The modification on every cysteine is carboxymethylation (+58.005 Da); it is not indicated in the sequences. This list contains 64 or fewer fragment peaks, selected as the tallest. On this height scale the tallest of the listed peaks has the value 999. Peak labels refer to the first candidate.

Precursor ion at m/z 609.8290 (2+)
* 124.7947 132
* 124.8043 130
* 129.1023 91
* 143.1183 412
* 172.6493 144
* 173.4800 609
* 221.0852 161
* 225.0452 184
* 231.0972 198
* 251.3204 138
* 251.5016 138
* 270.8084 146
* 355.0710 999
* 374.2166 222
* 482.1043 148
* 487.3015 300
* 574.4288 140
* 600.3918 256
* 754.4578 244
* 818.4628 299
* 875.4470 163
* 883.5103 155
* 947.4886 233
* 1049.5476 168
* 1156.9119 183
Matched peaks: y3 +QAR (374.22), y4 +I (487.30), y5 +L (600.39), y7 +AM[Oxidation] (818.46), y8 +E (947.49), y7-CH4SO (754.46), y8-CH4SO (883.51), a2 (143.12)
Putative peptide: AVTEAM[Oxidation]LIQAR
P(correct): 99%
Also possible: -
Modifications: oxidation on M6; Monoisotopic mass: 1217.6438 Da; Backbone bonds with an ion: 5 of 10; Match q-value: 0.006; Precursor neutral mass: 1217.643 Da

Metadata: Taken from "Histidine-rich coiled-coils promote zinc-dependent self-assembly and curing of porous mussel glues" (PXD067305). The biological material was derived from Mytilus edulis. The digest was prepared with trypsin. Tandem mass spectra were obtained on Orbitrap Fusion.